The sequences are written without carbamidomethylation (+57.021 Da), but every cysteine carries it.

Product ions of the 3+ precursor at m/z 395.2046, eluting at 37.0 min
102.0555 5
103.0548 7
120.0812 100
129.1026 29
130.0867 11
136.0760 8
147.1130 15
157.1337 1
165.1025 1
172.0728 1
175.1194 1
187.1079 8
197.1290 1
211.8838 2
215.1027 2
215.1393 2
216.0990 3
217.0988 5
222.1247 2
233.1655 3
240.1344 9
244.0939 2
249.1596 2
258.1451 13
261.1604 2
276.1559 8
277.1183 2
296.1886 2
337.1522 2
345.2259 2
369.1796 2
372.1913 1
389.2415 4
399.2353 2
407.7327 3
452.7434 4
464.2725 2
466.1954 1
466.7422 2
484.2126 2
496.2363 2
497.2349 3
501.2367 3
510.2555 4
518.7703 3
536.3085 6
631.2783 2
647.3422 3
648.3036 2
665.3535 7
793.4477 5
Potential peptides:
1. FNEKEFIEK	firm
Modified residues: none | Backbone bonds with an ion: 7 of 8 | Source protein: Pyridoxal phosphate-dependent transferase (CD630_25020, Q182I8) | Residues: 143-151 | Precursor neutral mass: 1182.592 Da | Order not shown by the fragments: N2-E3
Peak labels: immonium E (102.0555), immonium F (120.0812), y1-H2O (129.1026), y1-NH3 (130.0867), y1 (147.1130), internal NE-CO (216.0990), internal FI-CO (233.1655), internal NE (244.0939), y2-H2O (258.1451), internal FI (261.1604), y2 (276.1559), internal EF (277.1183), internal NEK (372.1913), y3 (389.2415), y7-H2O^2 (452.7434), y8^2 (518.7703), y4 (536.3085), b5-NH3 (631.2783), y5-H2O (647.3422), b5 (648.3036), y5 (665.3535), y6 (793.4477)

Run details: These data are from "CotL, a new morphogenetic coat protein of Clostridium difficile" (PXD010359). The sample is from Clostridioides difficile 630. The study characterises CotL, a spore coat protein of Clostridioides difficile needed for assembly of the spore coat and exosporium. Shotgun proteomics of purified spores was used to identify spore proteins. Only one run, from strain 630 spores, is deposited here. Sample conditions: strain: 630; material: spores; extract: total spore proteins, urea 8 M. The digest was prepared with trypsin. Precursors were fragmented using HCD; instrument: Q Exactive HF.